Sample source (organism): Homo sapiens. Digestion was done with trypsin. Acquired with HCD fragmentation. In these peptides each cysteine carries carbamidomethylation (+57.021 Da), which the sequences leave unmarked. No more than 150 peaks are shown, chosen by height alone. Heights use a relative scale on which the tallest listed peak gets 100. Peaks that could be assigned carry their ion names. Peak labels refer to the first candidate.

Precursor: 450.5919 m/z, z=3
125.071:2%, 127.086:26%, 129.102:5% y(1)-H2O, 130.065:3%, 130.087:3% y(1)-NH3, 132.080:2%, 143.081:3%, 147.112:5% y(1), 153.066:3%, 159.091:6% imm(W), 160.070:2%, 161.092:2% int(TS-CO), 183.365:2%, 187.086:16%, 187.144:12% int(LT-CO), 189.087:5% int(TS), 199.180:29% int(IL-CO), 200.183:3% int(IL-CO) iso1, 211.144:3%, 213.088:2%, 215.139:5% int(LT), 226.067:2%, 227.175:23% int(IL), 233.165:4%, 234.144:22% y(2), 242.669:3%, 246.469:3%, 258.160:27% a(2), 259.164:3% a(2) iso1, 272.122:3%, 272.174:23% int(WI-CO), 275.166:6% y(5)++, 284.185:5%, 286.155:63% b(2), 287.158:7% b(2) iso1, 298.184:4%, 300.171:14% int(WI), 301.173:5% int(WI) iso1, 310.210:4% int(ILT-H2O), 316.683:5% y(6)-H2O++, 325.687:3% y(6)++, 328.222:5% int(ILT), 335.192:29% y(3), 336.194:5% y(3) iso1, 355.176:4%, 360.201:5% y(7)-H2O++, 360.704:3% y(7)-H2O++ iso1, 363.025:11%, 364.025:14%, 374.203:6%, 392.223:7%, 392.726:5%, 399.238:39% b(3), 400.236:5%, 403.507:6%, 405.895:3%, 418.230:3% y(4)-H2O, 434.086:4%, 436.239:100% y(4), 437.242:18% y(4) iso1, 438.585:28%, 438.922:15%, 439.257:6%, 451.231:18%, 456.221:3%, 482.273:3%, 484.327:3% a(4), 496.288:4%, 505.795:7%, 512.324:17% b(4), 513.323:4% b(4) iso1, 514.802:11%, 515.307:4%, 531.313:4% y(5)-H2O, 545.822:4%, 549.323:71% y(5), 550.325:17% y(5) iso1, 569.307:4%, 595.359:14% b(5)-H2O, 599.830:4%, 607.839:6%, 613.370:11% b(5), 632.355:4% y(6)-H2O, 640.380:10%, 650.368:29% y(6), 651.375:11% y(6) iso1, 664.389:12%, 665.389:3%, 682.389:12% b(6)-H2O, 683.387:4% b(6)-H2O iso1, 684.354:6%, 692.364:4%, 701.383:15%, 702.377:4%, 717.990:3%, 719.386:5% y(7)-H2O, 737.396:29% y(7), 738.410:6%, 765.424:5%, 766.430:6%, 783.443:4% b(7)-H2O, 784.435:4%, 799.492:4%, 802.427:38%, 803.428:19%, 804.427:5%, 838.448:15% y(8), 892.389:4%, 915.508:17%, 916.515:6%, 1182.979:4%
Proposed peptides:
1. VWILTSTLTTSK (99%)
Modifications: none
Formula: C62H104N14O19
Calculated mass: 1348.7602 Da
Bond coverage: 10 of 11
Source protein: C-Jun-amino-terminal kinase-interacting protein 3 (MAPK8IP3, Q9UPT6)
Protein positions: 773-784
Species: Homo sapiens
Neutral mass: 1348.754 Da